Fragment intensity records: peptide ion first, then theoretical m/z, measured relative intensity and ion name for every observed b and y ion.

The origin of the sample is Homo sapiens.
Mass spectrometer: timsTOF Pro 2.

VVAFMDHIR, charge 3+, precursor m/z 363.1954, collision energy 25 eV
409.703 574 "y6^2"
425.262 667 "y3"
445.221 688 "y7^2"
540.289 1000 "y4"
671.329 383 "y5"
818.398 454 "y6"
889.435 180 "y7"

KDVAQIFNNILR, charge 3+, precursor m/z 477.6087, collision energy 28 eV
288.203 621 "y2"
343.198 223 "b3"
388.724 351 "y6^2"
401.287 496 "y3"
414.235 220 "b4"
515.330 596 "y4"
542.293 1000 "b5"
629.373 929 "y5"
655.377 486 "b6"
776.441 681 "y6"
802.446 330 "b7"
889.525 323 "y7"
916.489 195 "b8"

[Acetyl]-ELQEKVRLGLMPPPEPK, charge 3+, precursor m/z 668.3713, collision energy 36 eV
332.687 161 "y6^2"
463.259 105 "b7^2"
470.261 103 "y4"
483.260 78 "y9^2"
542.246 60 "b4"
567.314 1000 "y5"
664.366 179 "y6"
670.374 101 "b11^2"
718.900 441 "b12^2"
731.434 366 "y13^2"
795.407 83 "y7"
880.474 60 "b15^2"
908.491 83 "y8"
925.510 56 "b7"
1038.594 8 "b8"
1339.740 23 "b11"
1436.793 112 "b12"

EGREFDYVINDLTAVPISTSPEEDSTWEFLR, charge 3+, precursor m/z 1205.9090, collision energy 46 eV
564.314 640 "y4"
704.823 483 "y11^2"
726.344 755 "b12^2"
734.310 633 "b6"
750.393 340 "y5"
776.868 558 "b13^2"
812.386 592 "b14^2"
842.378 299 "y14^2"
861.920 653 "b15^2"
910.447 551 "b16^2"
947.447 456 "y16^2"
966.989 605 "b17^2"
996.981 1000 "y17^2"
1104.545 510 "b20^2"
1217.592 279 "b22^2"
1683.750 204 "y14"

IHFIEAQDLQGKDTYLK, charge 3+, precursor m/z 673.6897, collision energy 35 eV
251.150 353 "b2"
356.195 451 "b6^2"
398.219 345 "b3"
420.224 341 "b7^2"
423.260 271 "y3"
476.759 416 "y8^2"
511.303 161 "b4"
524.308 439 "y4"
533.301 263 "y9^2"
534.280 337 "b9^2"
590.814 278 "y10^2"
598.309 537 "b10^2"
639.335 357 "y5"
640.345 282 "b5"
654.843 361 "y11^2"
690.362 475 "y12^2"
690.867 545 "b12^2"
711.382 82 "b6"
748.381 510 "b13^2"
754.883 380 "y13^2"
767.430 239 "y6"
798.904 408 "b14^2"
811.425 416 "y14^2"
824.451 384 "y7"
839.441 349 "b7"
880.436 302 "b15^2"
884.959 1000 "y15^2"
952.510 224 "y8"
953.489 475 "y16^2"
954.468 243 "b8"
1065.594 184 "y9"
1067.552 157 "b9"
1180.621 153 "y10"
1195.611 329 "b10"
1308.679 161 "y11"
1380.727 208 "b12"

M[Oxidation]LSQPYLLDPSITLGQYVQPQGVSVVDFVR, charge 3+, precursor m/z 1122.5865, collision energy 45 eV
476.217 478 "b4"
536.283 841 "y4"
601.830 584 "y11^2"
635.351 743 "y5"
665.859 805 "y12^2"
734.420 841 "y6"
736.333 575 "b6"
796.925 549 "y14^2"
821.452 230 "y7"
849.417 903 "b7"
889.465 734 "y16^2"
920.520 504 "y8"
962.502 885 "b8"
977.541 947 "y9"
996.531 646 "y18^2"
1053.073 690 "y19^2"
1077.529 345 "b9"
1145.115 1000 "y21^2"
1202.629 593 "y22^2"
1202.653 752 "y11"
1261.613 504 "b11"
1330.711 274 "y12"
1374.697 425 "b12"
1429.780 425 "y13"
1475.745 425 "b13"
1588.829 97 "b14"
1645.851 177 "b15"